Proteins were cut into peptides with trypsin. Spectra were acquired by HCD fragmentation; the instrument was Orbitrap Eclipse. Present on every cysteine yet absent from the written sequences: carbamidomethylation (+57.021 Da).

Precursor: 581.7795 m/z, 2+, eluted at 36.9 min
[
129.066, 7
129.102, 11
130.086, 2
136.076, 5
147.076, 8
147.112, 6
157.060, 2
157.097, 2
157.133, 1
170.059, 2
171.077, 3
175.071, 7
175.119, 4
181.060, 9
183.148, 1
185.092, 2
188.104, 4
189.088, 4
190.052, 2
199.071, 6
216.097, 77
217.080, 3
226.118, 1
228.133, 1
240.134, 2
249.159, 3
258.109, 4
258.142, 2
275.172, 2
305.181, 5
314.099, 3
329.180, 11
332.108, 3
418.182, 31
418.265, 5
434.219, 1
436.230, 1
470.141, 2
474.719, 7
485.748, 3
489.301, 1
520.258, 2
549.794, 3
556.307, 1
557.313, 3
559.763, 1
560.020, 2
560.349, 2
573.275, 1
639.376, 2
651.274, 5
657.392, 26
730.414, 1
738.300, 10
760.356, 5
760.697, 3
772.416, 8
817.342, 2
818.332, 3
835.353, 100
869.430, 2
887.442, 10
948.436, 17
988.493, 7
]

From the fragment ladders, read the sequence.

Precursor neutral mass is 1161.544 Da (m/z 581.7795, charge state 2+).

y ions in order from the C-terminus, measured from water plus a proton (19.018):
y1 147.112: +128.094 = K
y3 305.181: +158.069 = a gap that fits A + S, or G + T (order open)
y4 418.265: +113.084 = L/I
y5 489.301: +71.036 = A
y7 657.392: +168.091 = a gap that fits A + P (order open)
y8 772.416: +115.024 = D
y9 887.442: +115.026 = D
y10 988.493: +101.051 = T
What is left from the last y ion to MH+: 174.06 = a mass that would fit S + S

So far the sequence reads [174.06 Da]TDD[168.091 Da]AL[158.069 Da]K, with masses in place of the unread parts. L = Leu or Ile.

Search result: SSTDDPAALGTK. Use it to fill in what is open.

SS accounts for the 174.06 gap (calc. 174.064).
PA accounts for the 168.091 gap (calc. 168.090).
GT accounts for the 158.069 gap (calc. 158.069).
Its calculated mass is 1161.551 Da, and the precursor gives 1161.544.

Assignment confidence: very strong, 99%
Labelled peaks: y1-H2O at 129.10, y1-NH3 at 130.09, a2 at 147.08, y1 at 147.11, b2-H2O at 157.06, b2 at 175.07, int PAA at 240.13, b3-H2O at 258.11, y3 at 305.18, int TDD-H2O at 314.10, int TDD at 332.11, y4 at 418.27, y10-H2O(2+) at 485.75, y5 at 489.30, y7-H2O at 639.38, y7 at 657.39, y8 at 772.42, y9-H2O at 869.43, y9 at 887.44, y10 at 988.49